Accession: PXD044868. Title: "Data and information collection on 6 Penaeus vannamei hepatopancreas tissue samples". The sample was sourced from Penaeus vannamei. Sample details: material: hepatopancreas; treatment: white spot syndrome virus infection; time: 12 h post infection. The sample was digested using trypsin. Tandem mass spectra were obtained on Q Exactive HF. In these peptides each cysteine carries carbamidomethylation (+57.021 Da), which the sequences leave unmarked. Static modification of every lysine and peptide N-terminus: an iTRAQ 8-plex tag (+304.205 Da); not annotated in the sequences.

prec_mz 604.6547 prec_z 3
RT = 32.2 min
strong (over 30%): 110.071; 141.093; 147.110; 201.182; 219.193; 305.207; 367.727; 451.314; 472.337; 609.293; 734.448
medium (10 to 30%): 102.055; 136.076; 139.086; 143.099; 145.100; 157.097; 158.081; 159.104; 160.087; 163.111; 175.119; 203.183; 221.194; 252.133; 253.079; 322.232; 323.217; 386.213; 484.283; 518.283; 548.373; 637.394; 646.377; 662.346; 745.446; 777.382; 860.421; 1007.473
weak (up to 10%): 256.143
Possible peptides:
* SGCPATEAPWK (99%)
PTMs: only the fixed ones | Elemental formula: C66[13C]14H126N20[15N]2O23S | Calculated monoisotopic mass: 1810.9497 Da | Mass error: -4.1 ppm | Share of listed intensity explained: 25% | Bonds covered: 6 of 10 | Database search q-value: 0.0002 | From protein: Vitellogenin domain-containing protein (C7M84_009025, A0A3R7QMW3) | Position in protein: 494-504 | Taxon: Penaeus vannamei | Neutral mass: 1810.942 Da | Order not shown by the fragments: S1-C3, P4-A5, T6-E7
Explained peaks: y1 at 451.314 | b3 at 609.293 | y3 at 734.448 | y3++ at 367.727 | y2 at 637.394 | b5 at 777.382 | immonium E at 102.055 | b6-H2O at 860.421 | b7 at 1007.473